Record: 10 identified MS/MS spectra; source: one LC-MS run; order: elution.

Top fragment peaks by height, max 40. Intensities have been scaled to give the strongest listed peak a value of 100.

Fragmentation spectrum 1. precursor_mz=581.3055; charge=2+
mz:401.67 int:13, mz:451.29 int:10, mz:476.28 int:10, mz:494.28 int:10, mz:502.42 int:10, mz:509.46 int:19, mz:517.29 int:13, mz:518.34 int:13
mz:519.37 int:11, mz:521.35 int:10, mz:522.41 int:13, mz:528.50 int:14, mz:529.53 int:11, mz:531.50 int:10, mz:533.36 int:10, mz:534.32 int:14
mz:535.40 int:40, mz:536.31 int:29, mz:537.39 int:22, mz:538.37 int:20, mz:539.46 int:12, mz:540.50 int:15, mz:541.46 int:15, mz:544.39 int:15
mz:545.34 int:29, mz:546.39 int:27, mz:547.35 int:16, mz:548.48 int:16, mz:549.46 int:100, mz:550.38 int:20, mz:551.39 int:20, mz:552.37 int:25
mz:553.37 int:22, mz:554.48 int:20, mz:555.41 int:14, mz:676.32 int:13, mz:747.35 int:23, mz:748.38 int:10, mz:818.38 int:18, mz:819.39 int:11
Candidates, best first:
  M[Oxidation]RDVAAAAAAAK 0.90
Modifications: oxidation on M1
Theoretical neutral mass: 1160.5972 Da
Observed mass: 1160.596 Da
Residues the ladder does not order: M1-V4, A7-K12
Labelled peaks: y_6 502.42, b_4 518.34

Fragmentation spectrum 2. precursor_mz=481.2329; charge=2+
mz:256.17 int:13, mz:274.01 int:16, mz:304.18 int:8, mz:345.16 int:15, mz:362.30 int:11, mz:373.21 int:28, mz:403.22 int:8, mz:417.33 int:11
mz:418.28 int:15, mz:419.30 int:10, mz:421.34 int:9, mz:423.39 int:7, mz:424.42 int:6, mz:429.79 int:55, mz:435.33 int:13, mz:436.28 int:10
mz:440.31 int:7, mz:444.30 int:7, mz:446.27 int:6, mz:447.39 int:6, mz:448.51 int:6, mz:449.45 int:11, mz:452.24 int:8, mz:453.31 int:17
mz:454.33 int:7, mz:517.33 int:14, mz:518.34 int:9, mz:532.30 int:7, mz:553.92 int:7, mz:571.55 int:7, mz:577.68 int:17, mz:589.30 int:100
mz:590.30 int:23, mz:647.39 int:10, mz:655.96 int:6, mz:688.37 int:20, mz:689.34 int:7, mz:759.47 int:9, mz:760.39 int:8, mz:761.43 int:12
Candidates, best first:
  DSAVGEVER 0.99
Modifications: none
Theoretical neutral mass: 960.4512 Da
Observed mass: 960.451 Da
Residues the ladder does not order: D1-S2, E8-R9
Labelled peaks: b_3-18 256.17, b_3 274.01, y_2 304.18, a_4 or y_6(2+) 345.16, b_4 373.21, y_3 403.22, y_4 532.30, y_5 589.30, y_5 13C 590.30, y_6 688.37, y_6 13C 689.34, y_7 759.47

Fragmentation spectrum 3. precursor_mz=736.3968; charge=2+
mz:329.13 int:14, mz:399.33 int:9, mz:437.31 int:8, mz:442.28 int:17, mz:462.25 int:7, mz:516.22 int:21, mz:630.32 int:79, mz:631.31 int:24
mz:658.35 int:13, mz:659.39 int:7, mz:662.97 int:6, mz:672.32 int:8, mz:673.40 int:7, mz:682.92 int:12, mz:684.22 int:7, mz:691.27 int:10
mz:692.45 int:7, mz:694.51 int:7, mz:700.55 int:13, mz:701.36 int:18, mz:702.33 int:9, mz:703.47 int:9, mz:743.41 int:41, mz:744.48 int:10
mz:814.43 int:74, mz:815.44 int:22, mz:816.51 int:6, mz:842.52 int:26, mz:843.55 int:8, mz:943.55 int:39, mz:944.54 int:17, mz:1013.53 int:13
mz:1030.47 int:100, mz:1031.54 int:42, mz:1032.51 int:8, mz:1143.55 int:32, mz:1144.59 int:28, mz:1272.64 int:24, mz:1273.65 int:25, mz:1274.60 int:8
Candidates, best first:
  AKEISEAINNNIR 0.99
Modifications: none
Theoretical neutral mass: 1470.7791 Da
Observed mass: 1470.779 Da
Residues the ladder does not order: A1-K2, N10-R13
Labelled peaks: b_3 329.13, b_4 442.28, y_4 516.22, y_5 630.32, y_5 13C 631.31, b_6 658.35, b_6 13C 659.39, a_7 or y_12(2+) 701.36, y_6 743.41, y_6 13C 744.48, y_7 814.43, y_7 13C 815.44, b_8 842.52, b_8 13C 843.55, y_8 943.55, y_8 13C 944.54, y_9-17 1013.53, y_9 1030.47, y_9 13C 1031.54, y_10 1143.55, y_10 13C 1144.59, y_11 1272.64

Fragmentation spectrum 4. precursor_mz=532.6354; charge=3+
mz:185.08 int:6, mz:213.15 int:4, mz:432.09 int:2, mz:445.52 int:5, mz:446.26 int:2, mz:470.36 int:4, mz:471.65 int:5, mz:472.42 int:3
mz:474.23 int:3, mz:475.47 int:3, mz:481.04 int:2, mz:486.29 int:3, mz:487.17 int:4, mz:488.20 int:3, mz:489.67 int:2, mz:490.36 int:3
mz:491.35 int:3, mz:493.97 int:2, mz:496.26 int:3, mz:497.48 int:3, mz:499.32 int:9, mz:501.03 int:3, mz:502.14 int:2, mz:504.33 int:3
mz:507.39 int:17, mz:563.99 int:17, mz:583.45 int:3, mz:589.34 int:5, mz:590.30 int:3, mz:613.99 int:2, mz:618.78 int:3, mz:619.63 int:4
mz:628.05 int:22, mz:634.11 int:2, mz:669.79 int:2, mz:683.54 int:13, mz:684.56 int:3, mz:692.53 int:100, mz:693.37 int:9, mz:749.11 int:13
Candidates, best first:
  VLEQIANVNGKPWK 0.90
Modifications: none
Theoretical neutral mass: 1594.8831 Da
Observed mass: 1594.884 Da
Residues the ladder does not order: A6-K14
Labelled peaks: b_2 213.15, b_4 470.36, y_9(2+) 507.39, y_10(2+) 563.99, b_5 583.45, y_11(2+) 628.05, y_12-18(2+) 683.54, y_12(2+) 692.53, y_13(2+) 749.11

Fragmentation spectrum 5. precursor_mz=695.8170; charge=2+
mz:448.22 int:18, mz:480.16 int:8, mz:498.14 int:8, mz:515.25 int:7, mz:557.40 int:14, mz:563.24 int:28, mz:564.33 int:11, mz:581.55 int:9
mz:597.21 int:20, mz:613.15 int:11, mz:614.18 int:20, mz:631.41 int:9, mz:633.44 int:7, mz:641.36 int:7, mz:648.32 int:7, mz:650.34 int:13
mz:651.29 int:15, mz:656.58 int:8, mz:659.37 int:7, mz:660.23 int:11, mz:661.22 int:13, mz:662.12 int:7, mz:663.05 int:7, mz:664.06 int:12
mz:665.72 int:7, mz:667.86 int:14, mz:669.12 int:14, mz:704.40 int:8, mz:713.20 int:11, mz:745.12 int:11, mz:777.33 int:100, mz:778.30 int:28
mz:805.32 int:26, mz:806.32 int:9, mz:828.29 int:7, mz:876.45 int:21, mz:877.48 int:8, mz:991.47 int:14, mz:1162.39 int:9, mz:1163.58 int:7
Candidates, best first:
  DLGNDVVDDC[Carbamidomethyl]IR 0.99
Modifications: carbamidomethylation on C10
Theoretical neutral mass: 1389.6194 Da
Observed mass: 1389.619 Da
Residues the ladder does not order: D1-L2, G3-N4, C10-R12
Labelled peaks: y_3 448.22, b_5-17 498.14, b_5 515.25, y_4 563.24, y_4 13C 564.33, b_6-17 597.21, b_6 614.18, y_5-18 660.23, y_5-17 661.22, y_5-17 13C 662.12, b_7 713.20, y_6 777.33, y_6 13C 778.30, b_8 828.29, y_7 876.45, y_7 13C 877.48, y_8 991.47, y_10 1162.39, y_10 13C 1163.58

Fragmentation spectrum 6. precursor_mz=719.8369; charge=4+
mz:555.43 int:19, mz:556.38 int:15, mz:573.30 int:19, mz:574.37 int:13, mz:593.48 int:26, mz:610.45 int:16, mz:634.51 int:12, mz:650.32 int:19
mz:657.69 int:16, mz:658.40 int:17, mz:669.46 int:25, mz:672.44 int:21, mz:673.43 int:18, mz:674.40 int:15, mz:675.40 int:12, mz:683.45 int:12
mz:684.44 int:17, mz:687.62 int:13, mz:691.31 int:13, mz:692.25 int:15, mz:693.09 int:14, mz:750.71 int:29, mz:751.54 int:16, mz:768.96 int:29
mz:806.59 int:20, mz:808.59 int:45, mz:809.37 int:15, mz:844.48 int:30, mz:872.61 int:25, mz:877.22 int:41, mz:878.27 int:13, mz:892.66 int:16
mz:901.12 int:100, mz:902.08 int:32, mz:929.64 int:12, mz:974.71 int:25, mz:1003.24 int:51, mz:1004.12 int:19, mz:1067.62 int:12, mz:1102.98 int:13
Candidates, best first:
  SC[Carbamidomethyl]VIIVAEGFGQDWEGGTGGHDASGNKK 0.90
Modifications: carbamidomethylation on C2
Theoretical neutral mass: 2875.3195 Da
Observed mass: 2875.318 Da
Residues the ladder does not order: S1-C2, V3-I5, G11-Q12, D13-E15, G16-K28
Labelled peaks: b_5-18 555.43, b_5 573.30, y_13(2+) 593.48, b_6 672.44, y_23(3+) 768.96, y_16(2+) 808.59, y_25(3+) or a_8 844.48, y_17(2+) or b_8 872.61, y_26(3+) 877.22, y_18(2+) 901.12, b_9 929.64, y_19(2+) 974.71, y_20(2+) 1003.24, y_21(2+) 1067.62, y_22(2+) 1102.98

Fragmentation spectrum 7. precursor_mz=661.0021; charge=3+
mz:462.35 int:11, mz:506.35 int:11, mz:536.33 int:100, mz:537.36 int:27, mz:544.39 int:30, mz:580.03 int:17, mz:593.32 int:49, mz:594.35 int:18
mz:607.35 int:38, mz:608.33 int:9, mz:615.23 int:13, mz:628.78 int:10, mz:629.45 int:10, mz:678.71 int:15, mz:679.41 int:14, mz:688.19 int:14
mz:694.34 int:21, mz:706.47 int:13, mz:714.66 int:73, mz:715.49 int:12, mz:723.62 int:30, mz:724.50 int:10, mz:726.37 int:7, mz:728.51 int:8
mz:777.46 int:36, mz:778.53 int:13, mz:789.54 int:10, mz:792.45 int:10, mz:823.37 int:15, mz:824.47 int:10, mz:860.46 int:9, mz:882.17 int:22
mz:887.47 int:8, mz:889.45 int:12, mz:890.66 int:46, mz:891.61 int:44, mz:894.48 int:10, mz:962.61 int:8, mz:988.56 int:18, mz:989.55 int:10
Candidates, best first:
  SIAEDPLYVVAESAPYTR 0.99
Modifications: none
Theoretical neutral mass: 1979.9840 Da
Observed mass: 1979.984 Da
Residues the ladder does not order: S1-L7, P15-R18
Labelled peaks: y_4 536.33, y_4 13C 537.36, b_10(2+) 544.39, b_11(2+) 580.03, y_5 607.35, y_5 13C 608.33, b_13(2+) 688.19, y_6 694.34, b_14-18(2+) 714.66, b_14(2+) 723.62, b_7 726.37, y_7 823.37, y_7 13C 824.47, b_8 889.45, y_8 894.48, b_9 988.56, b_9 13C 989.55

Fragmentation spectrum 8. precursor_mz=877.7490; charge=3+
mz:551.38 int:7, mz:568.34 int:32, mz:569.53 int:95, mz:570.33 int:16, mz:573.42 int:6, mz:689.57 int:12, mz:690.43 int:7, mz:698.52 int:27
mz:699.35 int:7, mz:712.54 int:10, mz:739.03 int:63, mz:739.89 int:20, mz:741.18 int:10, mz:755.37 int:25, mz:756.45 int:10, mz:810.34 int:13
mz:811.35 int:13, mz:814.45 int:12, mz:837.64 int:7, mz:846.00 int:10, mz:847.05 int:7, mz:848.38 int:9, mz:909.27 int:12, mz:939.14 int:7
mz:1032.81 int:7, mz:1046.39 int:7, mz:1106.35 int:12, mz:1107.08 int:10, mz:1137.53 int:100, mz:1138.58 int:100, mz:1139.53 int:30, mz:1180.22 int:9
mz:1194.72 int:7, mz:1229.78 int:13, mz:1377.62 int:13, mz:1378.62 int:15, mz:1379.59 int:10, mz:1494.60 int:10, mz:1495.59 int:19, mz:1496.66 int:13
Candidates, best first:
  QGVALVSC[Carbamidomethyl]C[Carbamidomethyl]AFDSVPGDLGNYFVR 0.90
Modifications: carbamidomethylation on C8 and carbamidomethylation on C9
Theoretical neutral mass: 2630.2257 Da
Observed mass: 2630.225 Da
Residues the ladder does not order: Q1-A4, L5-V6, S7-C8, C9-A10, F11-V14, P15-L18, G19-Y21, F22-R24
Labelled peaks: b_6-17 551.38, b_6 568.34, y_10(2+) 569.53, b_13-18(2+) 689.57, b_13(2+) or y_5 698.52, b_14-18(2+) 739.03, y_6 755.37, y_6 13C 756.45, y_16(2+) 909.27, b_18(2+) 939.14, y_18(2+) 1032.81, b_10 1046.39, b_21(2+) 1106.35, y_10 1137.53, y_20(2+) 1138.58, b_13-18 1377.62, b_14 1494.60

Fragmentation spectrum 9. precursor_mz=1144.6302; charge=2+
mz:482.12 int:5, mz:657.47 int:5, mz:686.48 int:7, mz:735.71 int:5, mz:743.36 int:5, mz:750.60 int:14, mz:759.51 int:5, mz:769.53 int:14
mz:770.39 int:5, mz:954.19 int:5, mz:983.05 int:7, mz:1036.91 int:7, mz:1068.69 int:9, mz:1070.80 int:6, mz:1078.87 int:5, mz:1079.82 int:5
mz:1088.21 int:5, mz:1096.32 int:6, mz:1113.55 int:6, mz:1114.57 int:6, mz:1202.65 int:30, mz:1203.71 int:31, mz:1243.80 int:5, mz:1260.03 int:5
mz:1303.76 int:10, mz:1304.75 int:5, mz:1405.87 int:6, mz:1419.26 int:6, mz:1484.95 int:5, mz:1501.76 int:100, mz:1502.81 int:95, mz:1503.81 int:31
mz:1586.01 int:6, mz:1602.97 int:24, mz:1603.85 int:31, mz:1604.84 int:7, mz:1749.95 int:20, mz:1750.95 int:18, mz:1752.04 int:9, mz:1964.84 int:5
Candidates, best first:
  LPLSQFTPTTPLELYAVELR 0.90
Modifications: none
Theoretical neutral mass: 2287.2464 Da
Observed mass: 2287.246 Da
Residues the ladder does not order: P2-L3, S4-Q5, P8-T9, P11-L14, Y15-R20
Labelled peaks: b_6 686.48, y_6 750.60, a_7 759.51, b_7-18 769.53, y_17(2+) 983.05, b_10-18 1068.69, y_19(2+) 1088.21, y_10 1202.65, y_11 1303.76, y_11 13C 1304.75, y_13-17 1484.95, y_13 1501.76, y_13 13C 1502.81, y_14-17 1586.01, y_14 1602.97, y_15 1749.95, y_15 13C 1750.95

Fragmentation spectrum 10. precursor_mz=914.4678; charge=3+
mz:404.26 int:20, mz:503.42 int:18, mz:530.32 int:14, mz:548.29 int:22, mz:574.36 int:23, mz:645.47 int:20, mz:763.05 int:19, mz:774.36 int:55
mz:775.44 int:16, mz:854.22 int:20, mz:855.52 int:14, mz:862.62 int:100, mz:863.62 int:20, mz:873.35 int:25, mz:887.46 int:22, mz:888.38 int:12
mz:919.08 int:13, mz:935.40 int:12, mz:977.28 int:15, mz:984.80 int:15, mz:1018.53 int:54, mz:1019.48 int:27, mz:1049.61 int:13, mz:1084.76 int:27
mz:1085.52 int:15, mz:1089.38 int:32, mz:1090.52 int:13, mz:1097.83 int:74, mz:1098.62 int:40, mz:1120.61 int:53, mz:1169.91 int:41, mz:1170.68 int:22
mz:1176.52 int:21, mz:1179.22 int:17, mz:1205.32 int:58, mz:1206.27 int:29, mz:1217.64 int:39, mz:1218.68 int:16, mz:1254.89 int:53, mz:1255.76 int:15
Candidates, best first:
  LGITYPEVYNM[Oxidation]QVQAIMEAAVAVSK 0.90
Modifications: oxidation on M11
Theoretical neutral mass: 2740.3816 Da
Observed mass: 2740.382 Da
Residues the ladder does not order: L1-T4, P6-V8, Y9-V13, M17-E18, S24-K25
Labelled peaks: y_4 404.26, y_5 503.42, b_5-18 530.32, b_5 548.29, y_6 574.36, y_7 645.47, b_13(2+) 763.05, b_7 or y_8 774.36, b_8-18 855.52, b_15(2+) 862.62, b_8 873.35, y_9-18 887.46, y_9-18 13C 888.38, b_16(2+) 919.08, y_17(2+) 935.40, y_18(2+) or b_17(2+) 984.80, y_10 1018.53, y_10 13C 1019.48, b_19(2+) 1084.76, y_11 1089.38, y_11 13C 1090.52, y_20(2+) 1097.83, b_21(2+) 1169.91, y_21(2+) 1179.22, b_22(2+) 1205.32, y_12 1217.64, y_12 13C 1218.68, b_23(2+) 1254.89

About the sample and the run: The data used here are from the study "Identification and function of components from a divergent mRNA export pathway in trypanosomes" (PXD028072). Source species: Trypanosoma cruzi Dm28c. Recorded for this sample: strain: Dm28c; genotype: wild type. The protease here was trypsin. Note that the instrument was LTQ Orbitrap XL ETD. Fragment m/z values are accurate only to about 0.5.